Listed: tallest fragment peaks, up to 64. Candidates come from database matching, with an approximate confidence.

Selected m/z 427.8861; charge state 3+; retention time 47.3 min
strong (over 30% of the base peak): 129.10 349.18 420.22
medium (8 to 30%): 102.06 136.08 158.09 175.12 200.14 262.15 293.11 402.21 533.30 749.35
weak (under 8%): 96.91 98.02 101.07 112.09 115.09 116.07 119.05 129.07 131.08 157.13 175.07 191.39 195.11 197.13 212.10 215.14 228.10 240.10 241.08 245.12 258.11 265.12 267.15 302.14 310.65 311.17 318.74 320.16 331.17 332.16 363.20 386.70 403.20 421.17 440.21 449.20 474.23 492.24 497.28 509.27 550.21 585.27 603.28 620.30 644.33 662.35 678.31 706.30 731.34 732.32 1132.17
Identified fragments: 175.12 (y1), 262.15 (y2), 349.18 (y3), 420.22 (y4), 533.30 (y5), 267.15 (y5^2+), 662.35 (y6), 200.14 (b2), 363.20 (b3), 492.24 (b4), 620.30 (b5), 310.65 (b5^2+), 749.35 (b6), 158.09 (y1-17), 245.12 (y2-17), 331.17 (y3-18), 332.16 (y3-17), 402.21 (y4-18), 403.20 (y4-17), 644.33 (y6-18), 386.70 (y7-18^2+), 474.23 (b4-18), 603.28 (b5-17), 302.14 (b5-17^2+), 731.34 (b6-18), 732.32 (b6-17), 175.07 (internal SS), 240.10 (internal EQ-18), 258.11 (internal EQ), 265.12 (internal YE-28), 293.11 (internal YE), 421.17 (internal YEQ), 550.21 (internal YEQE), 101.07 (imm. Q), 102.06 (imm. E), 112.09 (imm. R-17), 136.08 (imm. Y)
Putative peptide: AKYEQELASSR
Certainty: high
Modified residues: none
Error: +0.3 ppm
Matched intensity: 82%
Bond coverage: 9 of 10
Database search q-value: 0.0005
Cleavage: one end was not made by the enzyme
Residues the ladder does not order: A1-K2

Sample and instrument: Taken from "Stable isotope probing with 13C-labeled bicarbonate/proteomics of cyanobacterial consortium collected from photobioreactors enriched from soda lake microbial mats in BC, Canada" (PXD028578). The sample originates from Phormidium sp. OSCR. Cell pellets lysed in SDT buffer with bead beating and heating; FASP tryptic digestion; nanoLC on 50 cm PepMap C18 column, 260 min gradient, Q Exactive Plus Orbitrap; 13C/12C of peptides by Calis-p. Experimental condition: material: cell pellet; treatment: 13C-bicarbonate (2% 13C); setting: stirred photobioreactor, 16:8 h light:dark. Protein digestion was performed with trypsin. Peptide fragmentation: HCD.